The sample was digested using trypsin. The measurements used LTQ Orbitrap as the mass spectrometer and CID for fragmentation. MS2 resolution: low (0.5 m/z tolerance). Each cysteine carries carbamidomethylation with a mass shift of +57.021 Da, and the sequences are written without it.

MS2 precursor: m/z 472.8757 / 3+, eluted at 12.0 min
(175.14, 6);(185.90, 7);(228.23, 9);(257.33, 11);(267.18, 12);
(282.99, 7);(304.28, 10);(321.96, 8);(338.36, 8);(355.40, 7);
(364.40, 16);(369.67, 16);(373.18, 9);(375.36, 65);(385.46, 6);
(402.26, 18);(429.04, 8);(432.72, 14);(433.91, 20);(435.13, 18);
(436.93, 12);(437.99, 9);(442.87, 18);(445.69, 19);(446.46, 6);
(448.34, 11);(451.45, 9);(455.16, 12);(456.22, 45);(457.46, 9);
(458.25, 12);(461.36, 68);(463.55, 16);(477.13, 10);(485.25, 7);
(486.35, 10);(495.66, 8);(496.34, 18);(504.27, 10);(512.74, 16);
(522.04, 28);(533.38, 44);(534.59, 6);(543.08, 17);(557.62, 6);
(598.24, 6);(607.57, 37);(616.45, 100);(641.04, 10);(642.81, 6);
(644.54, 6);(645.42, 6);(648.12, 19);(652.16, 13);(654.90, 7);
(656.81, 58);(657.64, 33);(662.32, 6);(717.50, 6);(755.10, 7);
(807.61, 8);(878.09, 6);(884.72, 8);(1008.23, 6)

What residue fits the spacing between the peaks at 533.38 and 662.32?
The gap amounts to 128.94; the matching residue is glutamate (E) at residue mass 129.04.

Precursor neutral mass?
Take the m/z, subtract 1.00728, multiply what remains by 3, and you get 1415.605 Da.

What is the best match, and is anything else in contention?
NAM(+15.99)DHGLESAAER
Chance of being right: 99%

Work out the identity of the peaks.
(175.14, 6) [y1];(185.90, 7) [b2];(228.23, 9) [?];(257.33, 11) [?];(267.18, 12) [y5^2];
(282.99, 7) [?];(304.28, 10) [y2];(321.96, 8) [b6^2];(338.36, 8) [?];(355.40, 7) [?];
(364.40, 16) [?];(369.67, 16) [?];(373.18, 9) [?];(375.36, 65) [y3];(385.46, 6) [?];
(402.26, 18) [?];(429.04, 8) [?];(432.72, 14) [?];(433.91, 20) [b8-18^2];(435.13, 18) [?];
(436.93, 12) [?];(437.99, 9) [?];(442.87, 18) [b8^2];(445.69, 19) [?];(446.46, 6) [?];
(448.34, 11) [b4];(451.45, 9) [?];(455.16, 12) [?];(456.22, 45) [?];(457.46, 9) [?];
(458.25, 12) [?];(461.36, 68) [?];(463.55, 16) [?];(477.13, 10) [?];(485.25, 7) [y9^2];
(486.35, 10) [b9^2];(495.66, 8) [?];(496.34, 18) [?];(504.27, 10) [?];(512.74, 16) [b10-18^2];
(522.04, 28) [b10^2];(533.38, 44) [y5];(534.59, 6) [?];(543.08, 17) [y10^2];(557.62, 6) [?];
(598.24, 6) [?];(607.57, 37) [?];(616.45, 100) [y11^2];(641.04, 10) [?];(642.81, 6) [y12-18^2];
(644.54, 6) [?];(645.42, 6) [?];(648.12, 19) [?];(652.16, 13) [y12^2];(654.90, 7) [?];
(656.81, 58) [?];(657.64, 33) [?];(662.32, 6) [y6];(717.50, 6) [?];(755.10, 7) [?];
(807.61, 8) [?];(878.09, 6) [?];(884.72, 8) [?];(1008.23, 6) [?]

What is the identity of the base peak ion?
m/z 616.45 corresponds to y11^2, i.e. the last 11 residues (MDHGLESAAER), charge 2+.

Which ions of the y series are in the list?
y1, y2, y3, y5, y6, y9, y10, y11 and y12.

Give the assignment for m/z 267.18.
m/z 267.18 is y5^2: the last 5 residues (SAAER), charge 2+.